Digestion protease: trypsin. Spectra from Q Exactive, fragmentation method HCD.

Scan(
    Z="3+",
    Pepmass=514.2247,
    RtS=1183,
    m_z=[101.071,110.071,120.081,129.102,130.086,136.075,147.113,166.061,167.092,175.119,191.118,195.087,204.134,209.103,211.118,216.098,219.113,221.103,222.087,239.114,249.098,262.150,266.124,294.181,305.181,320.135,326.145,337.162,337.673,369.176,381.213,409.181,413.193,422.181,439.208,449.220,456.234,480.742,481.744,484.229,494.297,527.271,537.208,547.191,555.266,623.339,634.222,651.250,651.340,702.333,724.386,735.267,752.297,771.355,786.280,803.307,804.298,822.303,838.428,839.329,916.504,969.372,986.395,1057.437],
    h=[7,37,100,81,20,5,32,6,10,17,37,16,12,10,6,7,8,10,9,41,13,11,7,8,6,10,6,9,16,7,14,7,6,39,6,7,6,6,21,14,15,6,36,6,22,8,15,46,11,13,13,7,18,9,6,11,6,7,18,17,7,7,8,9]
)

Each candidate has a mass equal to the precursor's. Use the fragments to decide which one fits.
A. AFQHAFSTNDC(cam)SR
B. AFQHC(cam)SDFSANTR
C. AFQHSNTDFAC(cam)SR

AFQHAFSTNDC(cam)SR, candidate A.

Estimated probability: 0.99
Explained peaks:
- 175.119: y(1)
- 262.150: y(2)
- 422.181: y(3)
- 537.208: y(4)
- 651.250: y(5)
- 752.297: y(6)
- 839.329: y(7)
- 986.395: y(8)
- 1057.437: y(9)
- 219.113: b(2)
- 484.229: b(4)
- 555.266: b(5)
- 702.333: b(6)
- 634.222: y(5)-NH3
- 735.267: y(6)-NH3
- 822.303: y(7)-NH3
- 969.372: y(8)-NH3
- 771.355: b(7)-H2O
- 191.118: a(2)
- 456.234: a(4)
- 527.271: a(5)
- 209.103: internal HA
- 216.098: internal TN
- 266.124: internal QH
- 337.162: internal QHA
- 413.193: internal FQH
- 101.071: immonium Q
- 110.071: immonium H
- 120.081: immonium F